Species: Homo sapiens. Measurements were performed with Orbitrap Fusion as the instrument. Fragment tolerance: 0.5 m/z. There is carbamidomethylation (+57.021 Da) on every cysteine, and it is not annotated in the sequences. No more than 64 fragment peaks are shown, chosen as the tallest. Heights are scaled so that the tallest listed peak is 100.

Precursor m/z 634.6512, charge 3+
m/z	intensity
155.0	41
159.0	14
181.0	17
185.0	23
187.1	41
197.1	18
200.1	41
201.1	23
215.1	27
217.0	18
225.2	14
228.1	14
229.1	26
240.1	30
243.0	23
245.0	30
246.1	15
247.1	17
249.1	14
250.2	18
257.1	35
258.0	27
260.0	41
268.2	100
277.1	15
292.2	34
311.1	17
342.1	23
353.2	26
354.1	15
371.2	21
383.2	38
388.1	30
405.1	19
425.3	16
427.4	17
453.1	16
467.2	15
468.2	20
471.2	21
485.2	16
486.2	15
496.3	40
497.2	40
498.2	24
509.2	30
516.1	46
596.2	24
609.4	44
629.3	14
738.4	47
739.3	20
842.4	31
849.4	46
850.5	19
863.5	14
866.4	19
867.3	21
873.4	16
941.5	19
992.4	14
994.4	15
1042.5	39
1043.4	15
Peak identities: 155.0 is y1, 268.2 is y2, 383.2 is y3, 496.3 is y4, 609.4 is y5, 738.4 is y6, 866.4 is y7, 260.0 is b2, 388.1 is b3, 516.1 is b4, 629.3 is b5, 873.4 is b7, 250.2 is y2-H2O, 243.0 is b2-NH3, 739.3 is y6 iso1
Rank 1: MQQQLDEYQELLDIK[Label:13C(6)15N(2)] (0.99)
Modified residues: a heavy SILAC label on K15
Matched intensity: 33%
Bond coverage: 12 of 14
Protein match: Prelamin-A/C (LMNA, P02545)